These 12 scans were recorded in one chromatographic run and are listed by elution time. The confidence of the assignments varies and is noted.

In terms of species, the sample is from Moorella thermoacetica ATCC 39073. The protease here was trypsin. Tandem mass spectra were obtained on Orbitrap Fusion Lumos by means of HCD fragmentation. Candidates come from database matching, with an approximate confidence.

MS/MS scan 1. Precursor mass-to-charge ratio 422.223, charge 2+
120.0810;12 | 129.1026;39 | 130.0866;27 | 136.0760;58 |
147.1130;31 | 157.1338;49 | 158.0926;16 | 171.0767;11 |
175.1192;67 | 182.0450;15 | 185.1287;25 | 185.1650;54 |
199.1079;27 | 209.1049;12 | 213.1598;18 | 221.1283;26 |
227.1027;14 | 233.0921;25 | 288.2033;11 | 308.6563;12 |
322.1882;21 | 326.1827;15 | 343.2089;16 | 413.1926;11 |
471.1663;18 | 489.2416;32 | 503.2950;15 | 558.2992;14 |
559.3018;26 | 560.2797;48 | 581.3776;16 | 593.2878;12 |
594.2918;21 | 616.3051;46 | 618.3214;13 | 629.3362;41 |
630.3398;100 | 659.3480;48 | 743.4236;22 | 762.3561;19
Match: DM[+15.9949]AHILK
Posterior probability: 90%
What each peak is:
y_1-H2O: 129.1026
y_1: 147.1130
y_1-NH3: 130.0866
b_4: 471.1663
y_5: 581.3776

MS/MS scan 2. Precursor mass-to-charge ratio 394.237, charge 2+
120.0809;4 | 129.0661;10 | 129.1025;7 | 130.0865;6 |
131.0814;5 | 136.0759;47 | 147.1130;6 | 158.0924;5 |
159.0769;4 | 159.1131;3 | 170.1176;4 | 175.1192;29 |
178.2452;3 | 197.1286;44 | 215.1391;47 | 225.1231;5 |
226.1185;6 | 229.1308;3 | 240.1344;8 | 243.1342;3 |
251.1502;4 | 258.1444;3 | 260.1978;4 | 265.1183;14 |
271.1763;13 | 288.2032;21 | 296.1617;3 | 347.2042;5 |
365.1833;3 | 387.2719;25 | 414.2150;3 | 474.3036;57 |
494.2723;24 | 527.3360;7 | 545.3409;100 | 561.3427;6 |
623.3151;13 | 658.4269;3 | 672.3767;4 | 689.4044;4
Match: EIASVIR
Posterior probability: 99%
What each peak is:
y_5: 545.3409
y_4: 474.3036
a_2: 215.1391
y_1: 175.1192
y_3: 387.2719
y_2: 288.2032
y_2-NH3: 271.1763
int(ASV-H2O): 240.1344
y_5-H2O: 527.3360
b_2-H2O: 225.1231
y_1-NH3: 158.0924
int(AS-CO): 131.0814
int(AS): 159.0769
int(ASV): 258.1444
b_2: 243.1342
y_6: 658.4269
b_3-H2O: 296.1617

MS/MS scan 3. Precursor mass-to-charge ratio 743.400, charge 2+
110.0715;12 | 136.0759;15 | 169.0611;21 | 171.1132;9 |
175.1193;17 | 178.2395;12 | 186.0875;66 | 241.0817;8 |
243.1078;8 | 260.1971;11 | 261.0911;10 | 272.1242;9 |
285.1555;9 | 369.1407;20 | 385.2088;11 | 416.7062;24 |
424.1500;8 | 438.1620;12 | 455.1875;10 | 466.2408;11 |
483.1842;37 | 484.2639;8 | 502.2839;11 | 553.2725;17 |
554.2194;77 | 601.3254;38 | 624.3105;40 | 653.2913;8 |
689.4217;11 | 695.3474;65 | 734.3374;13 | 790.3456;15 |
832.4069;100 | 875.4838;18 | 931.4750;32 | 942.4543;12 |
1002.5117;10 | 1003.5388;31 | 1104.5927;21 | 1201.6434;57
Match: GQVPTGAGEGTTAVLK
Posterior probability: 90%
What each peak is:
b_2: 186.0875
y_13: 1201.6434
y_13^2: 601.3254
y_11: 1003.5388
y_12: 1104.5927
b_2-NH3: 169.0611
y_9: 875.4838
y_2: 260.1971
y_7: 689.4217
b_3: 285.1555

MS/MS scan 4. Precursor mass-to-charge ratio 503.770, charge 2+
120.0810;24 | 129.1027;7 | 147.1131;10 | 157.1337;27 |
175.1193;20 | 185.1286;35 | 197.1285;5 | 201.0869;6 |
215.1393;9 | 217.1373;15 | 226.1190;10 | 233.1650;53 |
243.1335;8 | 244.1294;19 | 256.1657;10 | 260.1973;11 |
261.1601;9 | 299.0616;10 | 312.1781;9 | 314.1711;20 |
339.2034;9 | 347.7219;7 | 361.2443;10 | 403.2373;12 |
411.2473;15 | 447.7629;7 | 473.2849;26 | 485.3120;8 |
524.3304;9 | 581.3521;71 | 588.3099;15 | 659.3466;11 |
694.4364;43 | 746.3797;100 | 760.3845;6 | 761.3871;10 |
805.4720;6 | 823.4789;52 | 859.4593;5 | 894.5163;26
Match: FISADGGIAR
Posterior probability: 50%
Runners-up: FISADGGLAR (50%)
Leucine and isoleucine cannot be told apart here.
What each peak is (first sequence):
y_8: 746.3797
a_2: 233.1650
y_5: 473.2849
F immonium: 120.0810
y_1: 175.1193
y_6: 588.3099
y_7: 659.3466
b_8: 761.3871
b_2: 261.1601
y_9: 859.4593
Further peaks fit a co-eluting peptide: LAELGLVHR (2+, m/z 504.30): b_2 185.1286, y_2 312.1781, b_3 314.1711, y_3 411.2473, y_4 524.3304, y_5 581.3521, y_6 694.4364, y_7 823.4789, y_8 894.5163

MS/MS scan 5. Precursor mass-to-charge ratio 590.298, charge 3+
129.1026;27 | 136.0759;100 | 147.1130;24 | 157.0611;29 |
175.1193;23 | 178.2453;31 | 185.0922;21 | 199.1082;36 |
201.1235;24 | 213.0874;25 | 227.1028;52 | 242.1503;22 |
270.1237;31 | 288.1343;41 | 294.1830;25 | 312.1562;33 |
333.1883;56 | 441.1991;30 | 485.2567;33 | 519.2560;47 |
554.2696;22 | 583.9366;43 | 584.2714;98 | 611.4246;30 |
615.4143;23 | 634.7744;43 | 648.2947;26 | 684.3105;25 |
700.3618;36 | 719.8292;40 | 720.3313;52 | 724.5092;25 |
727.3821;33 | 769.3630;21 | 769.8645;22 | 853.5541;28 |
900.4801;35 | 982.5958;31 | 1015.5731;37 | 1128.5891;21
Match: EWPEVDITVSHEISK
Posterior probability: 90%
What each peak is:
a_2: 288.1343
y_6: 700.3618
y_8: 900.4801
y_13^2: 727.3821
y_13^3: 485.2567
y_1-H2O: 129.1026
y_1: 147.1130
y_10: 1128.5891

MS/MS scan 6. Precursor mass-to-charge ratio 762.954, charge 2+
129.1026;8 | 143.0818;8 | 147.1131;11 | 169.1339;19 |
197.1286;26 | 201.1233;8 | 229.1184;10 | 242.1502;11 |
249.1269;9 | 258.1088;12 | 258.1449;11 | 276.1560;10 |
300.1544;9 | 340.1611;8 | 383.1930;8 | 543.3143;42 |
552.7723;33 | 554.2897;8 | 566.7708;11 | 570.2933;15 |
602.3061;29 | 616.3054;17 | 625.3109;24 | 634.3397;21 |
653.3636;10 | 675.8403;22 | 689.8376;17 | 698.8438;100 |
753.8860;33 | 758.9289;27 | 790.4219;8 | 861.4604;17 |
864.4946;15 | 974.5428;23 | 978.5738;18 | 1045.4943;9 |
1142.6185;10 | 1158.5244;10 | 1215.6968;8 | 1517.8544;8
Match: PVITQENLALVVTK
Posterior probability: 60%
Runners-up: another sequence or form (40%)
What each peak is:
b_2: 197.1286
a_2: 169.1339
y_1: 147.1131
y_11: 1215.6968
y_1-H2O: 129.1026

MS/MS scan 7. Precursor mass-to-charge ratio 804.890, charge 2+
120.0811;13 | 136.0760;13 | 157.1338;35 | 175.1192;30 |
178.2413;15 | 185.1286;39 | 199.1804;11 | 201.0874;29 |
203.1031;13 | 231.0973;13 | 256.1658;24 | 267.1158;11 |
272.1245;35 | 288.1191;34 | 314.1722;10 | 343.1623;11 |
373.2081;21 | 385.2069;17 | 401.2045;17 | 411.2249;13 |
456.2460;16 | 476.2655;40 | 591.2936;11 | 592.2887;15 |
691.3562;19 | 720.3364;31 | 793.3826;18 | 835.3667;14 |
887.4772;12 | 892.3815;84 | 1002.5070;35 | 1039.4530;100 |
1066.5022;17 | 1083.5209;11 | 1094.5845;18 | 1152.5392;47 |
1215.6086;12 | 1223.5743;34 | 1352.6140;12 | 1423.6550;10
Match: ALAEALFGDEDAMVR at M+1
Posterior probability: 90%
What each peak is:
y_9: 1039.4530
y_8: 892.3815
y_10: 1152.5392
y_4: 476.2655
b_2: 185.1286
a_2: 157.1338
int(AEA): 272.1245
y_11: 1223.5743
y_6: 720.3364
y_1: 175.1192
int(AE): 201.0874
b_3: 256.1658
b_4: 385.2069
b_5: 456.2460
y_7: 835.3667
F immonium: 120.0811
y_12: 1352.6140
y_5: 591.2936
int(LAE): 314.1722
y_13: 1423.6550

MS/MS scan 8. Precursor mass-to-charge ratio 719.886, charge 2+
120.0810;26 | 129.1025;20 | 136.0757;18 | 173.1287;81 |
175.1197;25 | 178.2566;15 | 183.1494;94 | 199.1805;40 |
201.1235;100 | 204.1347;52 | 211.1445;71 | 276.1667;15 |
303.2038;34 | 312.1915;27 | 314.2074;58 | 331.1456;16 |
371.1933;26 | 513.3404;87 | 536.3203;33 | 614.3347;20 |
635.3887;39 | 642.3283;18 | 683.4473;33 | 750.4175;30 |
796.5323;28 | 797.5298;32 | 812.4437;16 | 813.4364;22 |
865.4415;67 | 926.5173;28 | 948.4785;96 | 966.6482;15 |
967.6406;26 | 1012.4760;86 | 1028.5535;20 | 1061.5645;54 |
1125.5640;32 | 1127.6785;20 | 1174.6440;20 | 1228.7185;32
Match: SLLIM[+15.9949]DDVFLTR
Posterior probability: 99%
What each peak is:
b_2: 201.1235
y_8-CH4SO: 948.4785
y_8: 1012.4760
a_2: 173.1287
y_7: 865.4415
b_3: 314.2074
y_9-CH4SO: 1061.5645
y_5: 635.3887
y_4: 536.3203
y_9: 1125.5640
y_6: 750.4175
F immonium: 120.0810
y_1: 175.1197
y_10-CH4SO: 1174.6440
y_2: 276.1667
Further peaks fit a co-eluting peptide: PLTC[+57.0215]GIIGLPLVGK (2+, m/z 719.43): y_2 204.1347, b_2 211.1445, y_3 303.2038, b_3 312.1915, y_5 513.3404, b_6 642.3283, y_7 683.4473, y_8 796.5323

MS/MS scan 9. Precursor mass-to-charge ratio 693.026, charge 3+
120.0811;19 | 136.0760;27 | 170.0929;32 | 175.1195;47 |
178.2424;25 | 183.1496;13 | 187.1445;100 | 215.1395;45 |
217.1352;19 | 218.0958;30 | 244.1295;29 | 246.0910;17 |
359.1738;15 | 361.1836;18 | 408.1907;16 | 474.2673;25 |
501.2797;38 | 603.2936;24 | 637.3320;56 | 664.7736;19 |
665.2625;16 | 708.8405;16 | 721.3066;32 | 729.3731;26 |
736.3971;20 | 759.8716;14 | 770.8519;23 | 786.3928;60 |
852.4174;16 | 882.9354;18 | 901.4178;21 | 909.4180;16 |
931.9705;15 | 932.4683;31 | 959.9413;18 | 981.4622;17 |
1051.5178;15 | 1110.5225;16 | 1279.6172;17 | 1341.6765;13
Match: TIVFVTHDIDEAVYLADR
Posterior probability: 99%
What each peak is:
a_2: 187.1445
y_5: 637.3320
y_1: 175.1195
b_2: 215.1395
y_16^2 M+1: 932.4683
Y immonium: 136.0760
y_4: 474.2673
y_6: 736.3971
F immonium: 120.0811
y_3: 361.1836
y_11: 1279.6172
y_12^2: 708.8405
y_16^2: 931.9705
y_9: 1051.5178
b_12: 1341.6765

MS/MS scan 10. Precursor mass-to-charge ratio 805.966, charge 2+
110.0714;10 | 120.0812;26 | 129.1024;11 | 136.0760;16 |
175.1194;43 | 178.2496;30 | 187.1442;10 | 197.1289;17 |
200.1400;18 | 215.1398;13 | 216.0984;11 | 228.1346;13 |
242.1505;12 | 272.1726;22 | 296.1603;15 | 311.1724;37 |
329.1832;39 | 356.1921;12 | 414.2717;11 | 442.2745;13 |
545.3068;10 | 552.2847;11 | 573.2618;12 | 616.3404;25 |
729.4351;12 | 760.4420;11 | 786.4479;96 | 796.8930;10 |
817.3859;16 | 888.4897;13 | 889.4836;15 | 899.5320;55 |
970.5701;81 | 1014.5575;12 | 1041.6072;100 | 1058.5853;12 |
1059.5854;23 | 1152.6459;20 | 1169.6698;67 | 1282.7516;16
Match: LTNLQAALGLAQLER
Posterior probability: 99%
What each peak is:
y_10: 1041.6072
y_7: 786.4479
y_9: 970.5701
y_11: 1169.6698
y_8: 899.5320
y_1: 175.1194
b_3: 329.1832
b_3-H2O: 311.1724
y_5: 616.3404
y_11-NH3: 1152.6459
int(NL-CO): 200.1400
b_2-H2O: 197.1289
y_12: 1282.7516
b_2: 215.1398
int(NL): 228.1346
int(LQ): 242.1505
y_6: 729.4351
int(NLQ): 356.1921
int(TN): 216.0984
y_4: 545.3068
a_2: 187.1442

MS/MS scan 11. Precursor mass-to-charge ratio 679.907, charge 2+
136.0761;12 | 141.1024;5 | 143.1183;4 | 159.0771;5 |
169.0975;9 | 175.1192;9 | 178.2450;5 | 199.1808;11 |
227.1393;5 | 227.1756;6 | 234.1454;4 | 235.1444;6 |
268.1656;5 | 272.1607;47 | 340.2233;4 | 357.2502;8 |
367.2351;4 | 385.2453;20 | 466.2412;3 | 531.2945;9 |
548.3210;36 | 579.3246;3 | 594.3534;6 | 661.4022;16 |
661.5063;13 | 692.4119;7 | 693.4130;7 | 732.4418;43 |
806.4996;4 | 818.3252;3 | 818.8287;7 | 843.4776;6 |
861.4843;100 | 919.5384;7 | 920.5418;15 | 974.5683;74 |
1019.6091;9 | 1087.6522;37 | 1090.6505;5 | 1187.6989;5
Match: TGILIEALPYIR
Posterior probability: 99%
What each peak is:
y_7: 861.4843
y_8: 974.5683
b_3: 272.1607
y_6: 732.4418
y_9: 1087.6522
y_4: 548.3210
b_4: 385.2453
y_5: 661.4022
Y immonium: 136.0761
int(IL-CO): 199.1808
y_1: 175.1192
y_4-NH3: 531.2945
a_4: 357.2502
int(IL): 227.1756
y_7-H2O: 843.4776
b_2: 159.0771
b_4-H2O: 367.2351
Further peaks fit a co-eluting peptide: GLPAVNILLYGAR (2+, m/z 678.91): b_3 268.1656, y_4 466.2412, y_5 579.3246, y_6 692.4119, y_8 919.5384

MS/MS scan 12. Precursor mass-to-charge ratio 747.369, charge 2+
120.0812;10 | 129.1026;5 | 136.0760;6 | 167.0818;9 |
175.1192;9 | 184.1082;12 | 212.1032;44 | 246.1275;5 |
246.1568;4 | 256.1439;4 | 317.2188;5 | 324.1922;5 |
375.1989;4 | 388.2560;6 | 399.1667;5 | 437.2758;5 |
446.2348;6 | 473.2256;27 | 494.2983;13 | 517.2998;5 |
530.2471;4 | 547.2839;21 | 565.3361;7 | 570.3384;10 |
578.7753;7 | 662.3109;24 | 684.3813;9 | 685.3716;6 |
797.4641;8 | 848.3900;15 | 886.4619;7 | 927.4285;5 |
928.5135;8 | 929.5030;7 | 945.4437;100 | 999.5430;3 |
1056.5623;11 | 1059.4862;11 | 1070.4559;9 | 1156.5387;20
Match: [-17.0265]-QLLPNPWDTAAER
Posterior probability: 90%
What each peak is:
y_8: 945.4437
int(PN): 212.1032
y_8^2: 473.2256
y_6: 662.3109
y_5: 547.2839
y_10: 1156.5387
y_7: 848.3900
int(PN-CO): 184.1082
y_9: 1059.4862
y_1: 175.1192
y_10^2: 578.7753
y_4: 446.2348
y_8-H2O: 927.4285
int(PWD): 399.1667
y_3: 375.1989
y_9^2: 530.2471